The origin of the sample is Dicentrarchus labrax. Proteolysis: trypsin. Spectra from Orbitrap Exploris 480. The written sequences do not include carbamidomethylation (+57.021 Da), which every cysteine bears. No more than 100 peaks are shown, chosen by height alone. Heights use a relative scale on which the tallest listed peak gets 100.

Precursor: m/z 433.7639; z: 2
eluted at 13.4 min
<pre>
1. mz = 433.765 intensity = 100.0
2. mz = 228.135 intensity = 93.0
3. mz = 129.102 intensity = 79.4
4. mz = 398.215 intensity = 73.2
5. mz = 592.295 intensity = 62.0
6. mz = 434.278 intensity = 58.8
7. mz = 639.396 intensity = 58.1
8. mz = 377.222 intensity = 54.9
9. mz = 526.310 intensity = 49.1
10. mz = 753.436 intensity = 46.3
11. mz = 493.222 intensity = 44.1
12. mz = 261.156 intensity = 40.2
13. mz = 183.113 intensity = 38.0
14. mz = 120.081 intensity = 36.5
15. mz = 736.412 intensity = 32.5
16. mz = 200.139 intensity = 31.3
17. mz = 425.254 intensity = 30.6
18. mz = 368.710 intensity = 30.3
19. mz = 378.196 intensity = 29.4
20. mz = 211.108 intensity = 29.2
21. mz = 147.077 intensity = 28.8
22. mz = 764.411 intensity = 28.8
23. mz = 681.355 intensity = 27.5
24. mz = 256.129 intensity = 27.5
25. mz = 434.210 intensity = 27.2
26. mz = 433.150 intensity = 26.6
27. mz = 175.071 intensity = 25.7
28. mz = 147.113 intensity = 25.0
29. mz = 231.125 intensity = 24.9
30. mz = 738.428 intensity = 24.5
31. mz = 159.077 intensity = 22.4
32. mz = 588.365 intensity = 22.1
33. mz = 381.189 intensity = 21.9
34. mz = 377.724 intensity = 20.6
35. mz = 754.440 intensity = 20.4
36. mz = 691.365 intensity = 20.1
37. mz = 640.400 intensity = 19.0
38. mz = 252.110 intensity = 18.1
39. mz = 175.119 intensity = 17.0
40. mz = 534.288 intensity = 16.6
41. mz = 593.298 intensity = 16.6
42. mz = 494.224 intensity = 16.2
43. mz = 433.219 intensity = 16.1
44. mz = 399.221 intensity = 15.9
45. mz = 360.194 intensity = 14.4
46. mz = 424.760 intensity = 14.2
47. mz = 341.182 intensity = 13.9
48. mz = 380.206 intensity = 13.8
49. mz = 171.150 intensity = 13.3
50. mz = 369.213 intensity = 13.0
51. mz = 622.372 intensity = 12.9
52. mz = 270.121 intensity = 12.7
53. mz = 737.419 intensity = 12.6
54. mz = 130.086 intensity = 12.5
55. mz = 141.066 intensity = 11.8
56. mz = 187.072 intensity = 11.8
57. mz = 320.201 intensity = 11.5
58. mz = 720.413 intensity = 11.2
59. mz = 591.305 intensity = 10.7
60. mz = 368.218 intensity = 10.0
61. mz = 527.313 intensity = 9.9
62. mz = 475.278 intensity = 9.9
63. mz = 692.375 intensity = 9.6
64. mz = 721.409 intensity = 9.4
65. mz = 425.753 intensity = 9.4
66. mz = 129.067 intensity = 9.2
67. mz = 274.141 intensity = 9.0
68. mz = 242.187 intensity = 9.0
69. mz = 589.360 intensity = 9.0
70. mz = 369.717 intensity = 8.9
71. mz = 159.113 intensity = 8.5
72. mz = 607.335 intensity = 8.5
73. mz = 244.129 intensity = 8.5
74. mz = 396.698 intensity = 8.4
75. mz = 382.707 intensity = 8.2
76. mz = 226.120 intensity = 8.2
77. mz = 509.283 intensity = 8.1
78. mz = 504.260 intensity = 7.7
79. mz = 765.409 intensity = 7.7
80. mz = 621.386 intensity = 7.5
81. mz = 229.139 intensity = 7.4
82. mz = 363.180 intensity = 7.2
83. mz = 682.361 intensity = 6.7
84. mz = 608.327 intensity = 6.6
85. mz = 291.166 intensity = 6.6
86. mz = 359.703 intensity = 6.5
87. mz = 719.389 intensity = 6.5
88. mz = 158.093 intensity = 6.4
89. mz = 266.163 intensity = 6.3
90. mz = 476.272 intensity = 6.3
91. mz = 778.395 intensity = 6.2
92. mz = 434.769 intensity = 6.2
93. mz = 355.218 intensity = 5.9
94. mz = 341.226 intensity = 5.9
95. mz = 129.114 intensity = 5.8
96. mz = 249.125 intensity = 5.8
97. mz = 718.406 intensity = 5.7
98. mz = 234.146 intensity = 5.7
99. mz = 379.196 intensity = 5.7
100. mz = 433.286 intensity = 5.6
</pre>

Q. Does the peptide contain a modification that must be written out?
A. No reportable modification.

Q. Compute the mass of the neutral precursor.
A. Result 865.513 Da; calc: (m/z − 1.00728) × 2.

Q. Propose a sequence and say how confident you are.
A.
1. LNLKHNK, confident

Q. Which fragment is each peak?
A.
147.113 → y1
261.156 → y2
398.215 → y3
526.310 → y4
639.396 → y5
320.201 → y5++
753.436 → y6
377.222 → y6++
228.135 → b2
720.413 → b6
129.102 → y1-H2O
130.086 → y1-NH3
244.129 → y2-NH3
380.206 → y3-H2O
381.189 → y3-NH3
509.283 → y4-NH3
622.372 → y5-NH3
736.412 → y6-NH3
368.710 → y6-NH3++
211.108 → b2-NH3
588.365 → b5-H2O
200.139 → a2
424.760 → prec-H2O++
425.254 → prec-NH3++
433.765 → prec++
242.187 → int LK
252.110 → int HN
266.163 → int KH
229.139 → b2 isotope
369.213 → y6-NH3++ isotope
369.717 → y6-NH3++ 2nd isotope
377.724 → y6++ isotope
399.221 → y3 isotope
425.753 → prec-NH3++ isotope
527.313 → y4 isotope
640.400 → y5 isotope
737.419 → y6-NH3 isotope
754.440 → y6 isotope

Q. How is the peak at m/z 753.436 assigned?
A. That's y6 at m/z 753.436, in other words the last 6 residues (NLKHNK), charge 1+.